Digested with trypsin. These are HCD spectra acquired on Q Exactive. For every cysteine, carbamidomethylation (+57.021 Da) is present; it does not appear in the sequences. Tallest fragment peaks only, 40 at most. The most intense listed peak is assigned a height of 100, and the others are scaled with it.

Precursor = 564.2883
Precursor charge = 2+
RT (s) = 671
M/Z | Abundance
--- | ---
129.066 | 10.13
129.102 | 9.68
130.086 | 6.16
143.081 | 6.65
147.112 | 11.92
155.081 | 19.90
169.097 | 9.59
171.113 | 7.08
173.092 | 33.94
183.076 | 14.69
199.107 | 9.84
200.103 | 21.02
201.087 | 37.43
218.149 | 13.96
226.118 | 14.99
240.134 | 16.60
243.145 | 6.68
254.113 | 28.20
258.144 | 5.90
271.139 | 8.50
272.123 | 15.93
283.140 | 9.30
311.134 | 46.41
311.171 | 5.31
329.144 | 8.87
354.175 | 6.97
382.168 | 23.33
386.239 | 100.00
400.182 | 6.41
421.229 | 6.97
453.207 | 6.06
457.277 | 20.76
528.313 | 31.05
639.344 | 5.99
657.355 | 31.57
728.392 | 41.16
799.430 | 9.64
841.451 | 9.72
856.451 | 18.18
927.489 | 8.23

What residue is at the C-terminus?
Lysine, i.e. K.

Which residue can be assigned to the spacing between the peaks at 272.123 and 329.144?
For a gap of 57.021, the match is glycine (G), with residue mass 57.021.

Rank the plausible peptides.
EAAGAAEAAPAAK
Assignment confidence: high, 99%

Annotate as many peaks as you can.
y1 147.112, y2 218.149, y4 386.239, y5 457.277, y6 528.313, y7 657.355, y8 728.392, y9 799.430, y10 856.451, y11 927.489, b2 201.087, b3 272.123, b4 329.144, b5 400.182, y1-H2O 129.102, y1-NH3 130.086, y7-H2O 639.344, b2-H2O 183.076, b3-H2O 254.113, b4-H2O 311.134, b5-H2O 382.168, b6-H2O 453.207, a2 173.092, int. AG 129.066, int. AA 143.081, int. AP 169.097, int. AAG 200.103, int. AAP 240.134, int. AAGA 271.139, int. AAPA 311.171

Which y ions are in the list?
y1, y2, y4, y5, y6, y7, y8, y9, y10 and y11.